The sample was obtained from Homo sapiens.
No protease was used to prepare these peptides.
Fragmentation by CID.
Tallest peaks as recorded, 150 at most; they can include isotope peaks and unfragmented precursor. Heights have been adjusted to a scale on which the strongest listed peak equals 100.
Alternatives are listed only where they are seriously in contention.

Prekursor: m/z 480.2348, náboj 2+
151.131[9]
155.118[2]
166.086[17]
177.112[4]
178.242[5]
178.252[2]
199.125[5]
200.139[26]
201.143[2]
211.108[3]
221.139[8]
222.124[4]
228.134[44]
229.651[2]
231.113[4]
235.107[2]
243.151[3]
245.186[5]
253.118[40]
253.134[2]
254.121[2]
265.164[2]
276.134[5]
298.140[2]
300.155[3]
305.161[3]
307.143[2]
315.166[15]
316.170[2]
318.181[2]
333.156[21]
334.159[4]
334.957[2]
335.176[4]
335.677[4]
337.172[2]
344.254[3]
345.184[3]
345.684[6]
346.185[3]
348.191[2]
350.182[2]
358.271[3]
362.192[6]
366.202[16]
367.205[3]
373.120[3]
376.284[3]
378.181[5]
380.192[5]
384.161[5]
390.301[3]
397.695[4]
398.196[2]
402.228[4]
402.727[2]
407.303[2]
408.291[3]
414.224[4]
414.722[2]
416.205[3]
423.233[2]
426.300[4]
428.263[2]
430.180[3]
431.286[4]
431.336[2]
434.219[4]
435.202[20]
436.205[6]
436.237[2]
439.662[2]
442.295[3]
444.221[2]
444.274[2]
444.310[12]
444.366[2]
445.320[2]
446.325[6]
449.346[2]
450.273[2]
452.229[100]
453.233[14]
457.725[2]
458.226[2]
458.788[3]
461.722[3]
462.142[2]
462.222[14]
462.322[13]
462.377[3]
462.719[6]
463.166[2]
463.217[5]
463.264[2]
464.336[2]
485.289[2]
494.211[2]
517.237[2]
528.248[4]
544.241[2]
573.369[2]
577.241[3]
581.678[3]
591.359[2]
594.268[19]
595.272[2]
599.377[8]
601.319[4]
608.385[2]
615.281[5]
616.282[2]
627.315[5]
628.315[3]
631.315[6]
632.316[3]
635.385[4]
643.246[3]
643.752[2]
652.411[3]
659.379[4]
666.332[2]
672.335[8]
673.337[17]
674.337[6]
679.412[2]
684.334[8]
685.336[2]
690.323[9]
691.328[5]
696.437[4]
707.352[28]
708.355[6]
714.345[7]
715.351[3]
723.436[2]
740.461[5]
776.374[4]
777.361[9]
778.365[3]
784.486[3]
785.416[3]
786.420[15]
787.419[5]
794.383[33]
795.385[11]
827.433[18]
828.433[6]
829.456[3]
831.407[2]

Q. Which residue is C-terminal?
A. Phenylalanine [F].

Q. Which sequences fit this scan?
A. GAFGFNISF (secure, 99%)

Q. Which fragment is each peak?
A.
- y1, 166.09
- y2-H2O, 235.11
- y2, 253.12
- y2 M+1, 254.12
- b3, 276.13
- a4, 305.16
- int NIS, 315.17
- int NIS M+1, 316.17
- b4, 333.16
- b4 M+1, 334.16
- y3-H2O, 348.19
- y3, 366.20
- y3 M+1, 367.21
- b6-NH3, 577.24
- b6, 594.27
- b6 M+1, 595.27
- y5, 627.32
- y5 M+1, 628.32
- y6, 684.33
- y6 M+1, 685.34
- b7-NH3, 690.32
- b7-NH3 M+1, 691.33
- b7, 707.35
- b7 M+1, 708.36
- b8-H2O, 776.37
- b8-NH3, 777.36
- b8-NH3 M+1, 778.37
- b8, 794.38
- b8 M+1, 795.39
- y7, 831.41

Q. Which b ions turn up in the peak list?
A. b3, b4, b6, b7 and b8.